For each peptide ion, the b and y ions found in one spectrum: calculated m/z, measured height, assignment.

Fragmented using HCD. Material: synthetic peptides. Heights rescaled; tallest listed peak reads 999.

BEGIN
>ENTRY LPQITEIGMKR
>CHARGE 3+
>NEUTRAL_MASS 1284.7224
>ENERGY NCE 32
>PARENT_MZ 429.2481
# Product m/z;RelativeIntensity;Ion
175.1190;410;y1
211.1441;80;b2
217.6308;20;y3^2+
246.1416;150;y4^2+
302.6836;410;y5^2+
303.2139;120;y2
339.2027;210;b3
367.2049;60;y6^2+
417.7287;210;y7^2+
434.2544;110;y3
452.2867;20;b4
474.2708;210;y8^2+
491.2759;999;y4
538.3000;100;y9^2+
586.8264;130;y10^2+
604.3599;310;y5
682.3770;30;b6
733.4025;180;y6
834.4502;490;y7
947.5342;260;y8
1075.5929;50;y9
END

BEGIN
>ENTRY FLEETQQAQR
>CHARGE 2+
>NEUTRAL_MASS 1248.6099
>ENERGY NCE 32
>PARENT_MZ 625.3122
# Product m/z;RelativeIntensity;Ion
175.1190;150;y1
261.1598;410;b2
303.1775;100;y2
366.1934;20;y6^2+
374.2146;190;y3
390.2024;90;b3
502.2732;210;y4
519.2449;30;b4
551.7780;10;y9^2+
630.3318;230;y5
731.3795;519;y6
860.4221;480;y7
989.4647;999;y8
1102.5487;90;y9
END

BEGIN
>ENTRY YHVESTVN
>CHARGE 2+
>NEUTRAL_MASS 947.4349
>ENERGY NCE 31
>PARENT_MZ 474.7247
# Product m/z;RelativeIntensity;Ion
133.0608;999;y1
232.1292;50;y2
301.1295;440;b2
400.1979;310;b3
529.2405;220;b4
616.2725;50;b5
717.3203;130;b6
816.3887;40;b7
END

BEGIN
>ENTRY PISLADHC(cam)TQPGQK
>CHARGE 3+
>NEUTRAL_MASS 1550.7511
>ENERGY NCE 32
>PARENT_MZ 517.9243
# Product m/z;RelativeIntensity;Ion
147.1128;120;y1
211.1441;200;b2
275.1714;30;y2
298.1761;70;b3
332.1928;60;y3
367.6952;30;b7^2+
429.2456;500;y4
447.7105;20;b8^2+
478.2244;180;y8^2+
535.7378;80;y9^2+
557.3042;20;y5
562.2637;60;b10^2+
571.2564;180;y10^2+
597.3243;50;b6
627.7984;110;y11^2+
639.3008;10;b12^2+
658.3519;110;y6
671.3145;999;y12^2+
727.8564;330;y13^2+
734.3832;20;b7
818.3825;160;y7
955.4414;50;y8
1070.4684;40;y9
1123.5200;20;b10
1141.5055;40;y10
END

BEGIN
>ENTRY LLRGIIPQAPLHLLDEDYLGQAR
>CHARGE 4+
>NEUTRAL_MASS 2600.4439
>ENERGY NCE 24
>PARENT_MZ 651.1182
# Product m/z;RelativeIntensity;Ion
246.1561;20;y2
272.6637;80;y5^2+
354.1954;40;y6^2+
374.2146;40;y3
382.2631;30;b7^2+
431.2361;729;y4
446.2924;70;b8^2+
481.8109;100;b9^2+
544.3202;280;y5
553.3820;70;b5
632.3632;70;b17^3+
646.0023;330;y17^3+
666.4661;340;b6
707.3835;60;y6
711.9508;30;b13^2+
768.4929;40;b14^2+
820.4255;140;y14^2+
822.4105;30;y7
826.0063;50;b15^2+
855.9441;120;y15^2+
890.5276;70;b16^2+
891.5775;10;b8
919.9734;10;y16^2+
948.0411;999;b17^2+
951.4531;20;y8
962.6146;50;b9
968.4998;150;y17^2+
1029.5728;819;b18^2+
1179.5641;20;y10
END

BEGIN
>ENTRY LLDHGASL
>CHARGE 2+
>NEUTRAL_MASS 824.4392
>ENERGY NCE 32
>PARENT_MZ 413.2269
# Product m/z;RelativeIntensity;Ion
110.0706;330;Imm-H
132.1019;999;y1
219.1339;410;y2
227.1754;60;b2
290.1711;170;y3
479.2613;120;b4
484.2514;240;y5
536.2827;290;b5
599.2784;320;y6
607.3198;360;b6
694.3519;370;b7
712.3624;370;y7
END

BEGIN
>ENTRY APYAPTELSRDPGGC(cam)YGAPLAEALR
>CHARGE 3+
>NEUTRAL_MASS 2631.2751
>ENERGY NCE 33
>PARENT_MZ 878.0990
# Product m/z;RelativeIntensity;Ion
169.0972;310;b2
175.1190;170;y1
288.2030;10;y2
332.1605;569;b3
359.2401;110;y3
385.2320;40;y7^2+
403.1976;260;b4
488.2827;20;y4
559.3198;70;y5
672.4039;40;y6
716.3561;20;y14^2+
769.4567;300;y7
840.4938;50;y8
843.4247;10;b8
851.9201;30;y16^2+
895.4362;80;y17^2+
897.5153;140;y9
951.9781;120;y18^2+
1016.4995;60;y19^2+
1060.5786;50;y10
1067.0233;90;y20^2+
1115.5497;999;y21^2+
1151.0682;260;y22^2+
1220.6093;20;y11
1232.5999;210;y23^2+
1277.6307;20;y12
1281.1263;10;y24^2+
1334.6521;20;y13
1431.7050;320;y14
1546.7318;30;y15
END